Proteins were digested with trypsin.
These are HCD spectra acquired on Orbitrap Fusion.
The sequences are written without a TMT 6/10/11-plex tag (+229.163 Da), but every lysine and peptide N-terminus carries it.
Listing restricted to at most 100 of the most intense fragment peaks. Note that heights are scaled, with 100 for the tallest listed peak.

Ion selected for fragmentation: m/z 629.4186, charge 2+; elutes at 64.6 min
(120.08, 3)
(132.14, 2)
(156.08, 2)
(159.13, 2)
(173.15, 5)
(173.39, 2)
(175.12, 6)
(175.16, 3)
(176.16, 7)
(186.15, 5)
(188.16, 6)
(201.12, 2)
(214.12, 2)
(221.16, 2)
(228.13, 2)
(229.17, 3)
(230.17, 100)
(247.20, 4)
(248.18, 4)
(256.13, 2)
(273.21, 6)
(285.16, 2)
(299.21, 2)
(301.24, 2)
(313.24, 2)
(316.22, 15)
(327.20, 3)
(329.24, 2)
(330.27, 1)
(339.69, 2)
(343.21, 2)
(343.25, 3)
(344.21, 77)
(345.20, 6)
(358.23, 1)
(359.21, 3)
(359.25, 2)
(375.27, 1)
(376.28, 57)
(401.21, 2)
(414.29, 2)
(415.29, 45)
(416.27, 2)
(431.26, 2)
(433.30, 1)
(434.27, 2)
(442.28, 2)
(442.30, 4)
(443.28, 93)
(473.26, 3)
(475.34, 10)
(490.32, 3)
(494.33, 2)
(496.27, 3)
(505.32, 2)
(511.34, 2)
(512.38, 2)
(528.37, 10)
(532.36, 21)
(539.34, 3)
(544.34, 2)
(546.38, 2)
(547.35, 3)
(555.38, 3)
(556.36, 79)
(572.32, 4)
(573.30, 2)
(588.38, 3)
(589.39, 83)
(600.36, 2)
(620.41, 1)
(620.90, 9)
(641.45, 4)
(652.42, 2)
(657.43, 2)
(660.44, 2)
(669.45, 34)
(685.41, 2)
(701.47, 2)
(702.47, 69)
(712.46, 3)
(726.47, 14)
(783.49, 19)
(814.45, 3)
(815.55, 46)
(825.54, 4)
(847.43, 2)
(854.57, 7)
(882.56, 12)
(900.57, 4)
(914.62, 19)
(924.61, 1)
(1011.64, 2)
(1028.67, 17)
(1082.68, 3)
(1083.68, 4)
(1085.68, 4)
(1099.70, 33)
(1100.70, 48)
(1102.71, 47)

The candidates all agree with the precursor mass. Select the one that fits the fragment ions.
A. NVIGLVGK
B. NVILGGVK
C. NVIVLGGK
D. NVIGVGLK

NVILGGVK, choice B. The matched b and y ions number 12 for A, 14 for B, 11 for C and 10 for D.

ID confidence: 0.99
What each peak is: cleaved tag 230.17; b2 443.28; y4 589.39; b3 556.36; b1 344.21; y5 702.47; y1 376.28; y6 815.55; a2 415.29; b4 669.45; y3 532.36; b6 783.49; y7 914.62; a1 316.22; b5 726.47; b7 882.56; a3 528.37; y2 475.34; parent-NH3++ 620.90; a7 854.57; a4 641.45; b3-NH3 539.34; internal LGGV 327.20; internal GGV 214.12; y1-NH3 359.25; internal LGG 228.13; b4-NH3 652.42; parent-H2O++ 620.41